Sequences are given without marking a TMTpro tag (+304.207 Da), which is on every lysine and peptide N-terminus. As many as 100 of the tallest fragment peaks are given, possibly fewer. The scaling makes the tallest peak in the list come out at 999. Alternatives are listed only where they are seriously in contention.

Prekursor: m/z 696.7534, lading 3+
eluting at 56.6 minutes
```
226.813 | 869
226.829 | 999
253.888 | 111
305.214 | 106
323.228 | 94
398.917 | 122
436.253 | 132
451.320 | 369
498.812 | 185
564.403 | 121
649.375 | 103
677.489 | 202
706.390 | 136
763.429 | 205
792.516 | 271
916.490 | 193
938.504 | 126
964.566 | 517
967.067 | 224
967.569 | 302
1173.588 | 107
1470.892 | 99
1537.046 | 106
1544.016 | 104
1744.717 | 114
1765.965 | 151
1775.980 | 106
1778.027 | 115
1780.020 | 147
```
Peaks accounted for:
451.320 y1
564.403 y2
677.489 y3
792.516 y4
436.253 b1
498.812 b3++
706.390 b6++
305.214 tag ion
Shortlist:
  MKQYHDLIK	99%
Calculated mass: 2087.2383 Da; Explained intensity: 24%; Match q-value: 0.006; Protein match: Thymidylate synthase (thyA, Q6MID2); Position in protein: 1-9; Organism: Bdellovibrio bacteriovorus; Neutral mass: 2087.238 Da; Order not shown by the fragments: K2-Q3, Y4-H5

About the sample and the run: Sampled organism(s): Bdellovibrio bacteriovorus HD100. Sample conditions: strain: HD100 and K-12 MG1655; material: cell pellet; genotype: wild type; medium: Ca/HEPES buffer. Peptides were produced with trypsin as the protease. MS instrument: Orbitrap Fusion Lumos.